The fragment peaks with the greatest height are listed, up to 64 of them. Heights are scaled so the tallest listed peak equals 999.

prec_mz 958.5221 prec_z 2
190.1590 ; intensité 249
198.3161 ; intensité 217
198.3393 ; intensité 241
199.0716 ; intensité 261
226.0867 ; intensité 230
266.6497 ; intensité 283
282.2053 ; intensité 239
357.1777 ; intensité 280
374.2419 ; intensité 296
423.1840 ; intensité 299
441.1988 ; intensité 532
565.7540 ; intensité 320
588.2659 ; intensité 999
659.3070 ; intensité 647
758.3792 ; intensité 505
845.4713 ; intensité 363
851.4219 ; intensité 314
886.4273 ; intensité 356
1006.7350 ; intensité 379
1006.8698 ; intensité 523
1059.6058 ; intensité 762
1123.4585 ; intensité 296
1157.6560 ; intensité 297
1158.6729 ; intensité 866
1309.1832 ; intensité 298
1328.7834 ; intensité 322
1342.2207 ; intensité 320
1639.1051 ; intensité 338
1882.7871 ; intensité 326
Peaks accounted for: 374.2419 [y3]; 845.4713 [y7]; 1059.6058 [y9]; 1158.6729 [y10]; 1328.7834 [y12]; 441.1988 [b4]; 588.2659 [b5]; 659.3070 [b6]; 758.3792 [b7]; 423.1840 [b4-H2O]
Candidate: [Gln->pyro-Glu]-QISEFAVVTLEQTLINK, 90%
Modifications: cyclisation to pyroglutamate on the N-terminus | Precursor mass error: -0.3 ppm | Matched intensity: 49% | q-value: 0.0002 | From protein: ARF guanine-nucleotide exchange factor 2 (GEA2, P39993) | Order taken from the database: Q1-E4, T9-L10, E11-L14, I15-K17

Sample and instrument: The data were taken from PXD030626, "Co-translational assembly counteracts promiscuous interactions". The biological source of the sample is Saccharomyces cerevisiae. Conditions of this sample: material: affinity pull-down eluate. The protease used was trypsin. Mass spectrometer: Orbitrap Fusion Lumos. The peak lists were processed by MaxQuant, which moves fragments of known charge to their 1+ m/z.